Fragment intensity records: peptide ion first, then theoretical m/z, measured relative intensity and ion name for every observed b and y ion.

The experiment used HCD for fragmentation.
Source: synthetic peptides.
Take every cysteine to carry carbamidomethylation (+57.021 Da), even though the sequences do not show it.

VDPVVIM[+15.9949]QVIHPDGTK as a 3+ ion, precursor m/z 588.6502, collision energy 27
215.103	26	b2
305.182	10	y3
312.155	10	b3
411.224	6	b4
571.287	26	y10++
627.829	45	y11++
654.321	13	y6
677.363	100	y12++
726.898	26	y13++
767.405	13	y7
775.424	81	y14++
832.937	10	y15++
866.473	3	y8
994.532	3	y9
1141.567	6	y10

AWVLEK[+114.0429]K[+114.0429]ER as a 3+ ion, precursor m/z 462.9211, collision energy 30
175.119	20	y1
258.124	98	b2
304.162	18	y2
357.192	8	b3
394.722	23	y4++
459.244	33	y5++
515.786	100	y6++
546.299	42	y3
565.320	80	y7++
658.359	7	y8++
788.437	46	y4
917.480	72	y5
1030.564	21	y6

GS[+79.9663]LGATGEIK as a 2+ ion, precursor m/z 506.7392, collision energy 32
147.113	11	y1
225.027	1	b2
260.197	18	y2
389.239	1	y3
394.729	1	y8++
446.261	9	y4
547.309	21	y5
618.346	15	y6
675.367	100	y7
788.451	3	y8

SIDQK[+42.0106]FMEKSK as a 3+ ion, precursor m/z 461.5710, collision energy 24
147.113	2	y1
201.123	12	b2
234.145	2	y2
316.150	1	b3
362.240	2	y3
470.252	4	y7++
491.282	2	y4
534.281	7	y8++
591.795	100	y9++
622.323	3	y5
648.337	4	y10++
769.391	4	y6
939.497	4	y7

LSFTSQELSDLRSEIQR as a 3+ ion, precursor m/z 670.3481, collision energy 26
175.119	1	y1
201.123	23	b2
348.192	3	b3
416.262	1	y3
449.239	7	b4
451.264	25	y7++
508.778	3	y8++
552.294	10	y9++
608.836	15	y10++
632.336	1	y5
673.357	24	y11++
737.386	28	y12++
780.902	95	y13++
793.373	1	b7
831.426	100	y14++
901.521	2	y7
904.961	80	y15++
948.477	60	y16++

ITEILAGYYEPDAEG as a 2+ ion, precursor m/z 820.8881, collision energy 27
205.082	7	y2
215.139	9	b2
276.119	7	y3
344.182	33	b3
457.266	22	b4
488.199	100	y5
570.350	11	b5
617.241	13	y6
641.387	15	b6
698.408	9	b7
780.305	6	y7
861.472	13	b8
1024.535	10	b9
1153.578	8	b10

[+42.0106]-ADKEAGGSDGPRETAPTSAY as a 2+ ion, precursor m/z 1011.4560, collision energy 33
182.081	23	y1
229.082	7	b2
253.118	10	y2
340.150	7	y3
357.177	42	b3
441.198	6	y4
486.219	76	b4
538.251	68	y5
557.257	36	b5
592.271	2	b12++
609.288	10	y6
614.278	7	b6
671.299	3	b7
707.316	4	b14++
710.336	2	y7
742.834	11	b15++
758.332	2	b8
791.361	6	b16++
833.371	5	y17++
841.884	10	b17++
873.358	26	b9
885.400	10	b18++
897.419	12	y18++
920.919	11	b19++
954.932	4	y19++
995.479	2	y9
1092.532	10	y10
1149.553	100	y11
1183.534	4	b12
1264.580	10	y12
1312.576	4	b13
1351.612	14	y13
1408.634	23	y14
1413.624	9	b14
1465.655	56	y15
1484.661	38	b15
1536.693	56	y16
1665.735	21	y17
1682.762	1	b17

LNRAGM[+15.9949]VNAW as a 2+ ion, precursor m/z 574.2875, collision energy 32
205.097	100	y1
228.134	6	b2
276.134	52	y2
330.168	22	b6++
379.703	5	b7++
384.235	19	b3
436.724	29	b8++
455.272	12	b4
472.243	43	b9++
512.294	8	b5
659.329	54	b6
758.398	40	b7
872.441	68	b8
920.441	5	y8
943.478	71	b9

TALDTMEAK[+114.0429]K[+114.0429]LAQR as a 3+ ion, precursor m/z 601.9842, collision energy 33
173.092	100	b2
175.119	46	y1
286.176	8	b3
303.178	33	y2
374.215	67	y3
401.203	10	b4
486.291	12	y6++
487.299	57	y4
521.809	21	y7++
586.331	18	y8++
651.851	18	y9++
659.327	46	b10++
702.375	44	y10++
729.437	66	y5
751.388	17	b12++
759.888	58	y11++
851.949	6	y13++
971.574	39	y6
1042.612	58	y7
1171.654	38	y8
1302.695	8	y9